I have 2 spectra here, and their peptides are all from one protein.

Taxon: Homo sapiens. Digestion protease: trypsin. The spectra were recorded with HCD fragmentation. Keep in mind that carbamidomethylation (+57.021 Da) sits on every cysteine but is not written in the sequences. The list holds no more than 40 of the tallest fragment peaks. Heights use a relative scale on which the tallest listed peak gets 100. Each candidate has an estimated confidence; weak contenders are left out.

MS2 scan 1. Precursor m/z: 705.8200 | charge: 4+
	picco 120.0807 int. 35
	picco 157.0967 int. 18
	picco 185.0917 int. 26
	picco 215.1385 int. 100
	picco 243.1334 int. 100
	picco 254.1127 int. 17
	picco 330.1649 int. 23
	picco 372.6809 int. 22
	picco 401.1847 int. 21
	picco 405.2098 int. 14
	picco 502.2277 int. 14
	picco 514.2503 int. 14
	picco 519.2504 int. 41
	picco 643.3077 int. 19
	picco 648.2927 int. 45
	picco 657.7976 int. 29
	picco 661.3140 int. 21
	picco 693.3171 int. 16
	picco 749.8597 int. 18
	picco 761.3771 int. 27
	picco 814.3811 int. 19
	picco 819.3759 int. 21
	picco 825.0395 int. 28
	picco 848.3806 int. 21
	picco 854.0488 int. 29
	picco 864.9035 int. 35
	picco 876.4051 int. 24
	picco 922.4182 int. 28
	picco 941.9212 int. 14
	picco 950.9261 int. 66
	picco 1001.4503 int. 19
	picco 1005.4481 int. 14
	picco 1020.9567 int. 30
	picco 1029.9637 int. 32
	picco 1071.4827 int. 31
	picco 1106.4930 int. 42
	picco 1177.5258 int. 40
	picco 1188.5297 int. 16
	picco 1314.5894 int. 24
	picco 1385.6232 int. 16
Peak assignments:
405.2098 → y4
519.2504 → y5
648.2927 → y6
761.3771 → y7
876.4051 → y8
1005.4481 → y9
1106.4930 → y10
1177.5258 → y11
1314.5894 → y12
657.7976 → y12 2+
1385.6232 → y13
693.3171 → y13 2+
749.8597 → y14 2+
814.3811 → y15 2+
864.9035 → y16 2+
922.4182 → y17 2+
950.9261 → y18 2+
1001.4503 → y19 2+
1029.9637 → y20 2+
243.1334 → b2
330.1649 → b3
514.2503 → b5
661.3140 → b6
502.2277 → y5-NH3
372.6809 → y7-NH3 2+
941.9212 → y18-H2O 2+
1020.9567 → y20-H2O 2+
1071.4827 → y21-H2O 2+
1188.5297 → y23-H2O 2+
643.3077 → b6-H2O
215.1385 → a2
157.0967 → internal SP-CO
185.0917 → internal SP
120.0807 → imm. F
Peptide: LESPSFTGTGDTEIAHATEDLENNGSK
Conf.: 90%
Other possibilities: none

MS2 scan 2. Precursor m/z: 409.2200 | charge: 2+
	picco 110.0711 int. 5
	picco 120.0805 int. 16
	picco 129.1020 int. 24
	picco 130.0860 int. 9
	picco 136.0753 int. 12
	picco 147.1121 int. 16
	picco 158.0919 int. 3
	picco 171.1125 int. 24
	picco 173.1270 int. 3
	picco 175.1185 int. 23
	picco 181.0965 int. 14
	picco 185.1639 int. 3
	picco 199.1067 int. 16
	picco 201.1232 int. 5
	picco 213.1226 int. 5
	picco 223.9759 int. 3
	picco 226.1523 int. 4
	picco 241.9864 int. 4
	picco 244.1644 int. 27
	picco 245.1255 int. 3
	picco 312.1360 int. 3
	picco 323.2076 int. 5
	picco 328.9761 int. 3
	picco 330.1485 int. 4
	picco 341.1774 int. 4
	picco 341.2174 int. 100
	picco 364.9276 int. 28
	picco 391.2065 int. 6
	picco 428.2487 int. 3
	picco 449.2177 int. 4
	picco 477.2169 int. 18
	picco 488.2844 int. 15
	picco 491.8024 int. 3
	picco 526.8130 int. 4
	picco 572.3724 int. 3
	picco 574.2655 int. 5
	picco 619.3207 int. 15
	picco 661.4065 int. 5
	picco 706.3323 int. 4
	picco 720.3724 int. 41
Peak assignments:
147.1121 → y1
244.1644 → y2
341.2174 → y3
488.2844 → y4
619.3207 → y5
720.3724 → y6
199.1067 → b2
330.1485 → b3
477.2169 → b4
574.2655 → b5
129.1020 → y1-H2O
130.0860 → y1-NH3
226.1523 → y2-H2O
323.2076 → y3-H2O
181.0965 → b2-H2O
312.1360 → b3-H2O
171.1125 → a2
449.2177 → a4
245.1255 → internal FP
120.0805 → imm. F
Peptide: PTMFPPK
Conf.: 90%
Other possibilities: none

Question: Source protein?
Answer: RNA cytosine C(5)-methyltransferase NSUN2 (NSUN2, Q08J23).

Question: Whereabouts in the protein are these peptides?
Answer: PTMFPPK (390-396), LESPSFTGTGDTEIAHATEDLENNGSK (471-497).

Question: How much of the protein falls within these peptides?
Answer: They cover 4% of the protein, 34 of its 767 residues.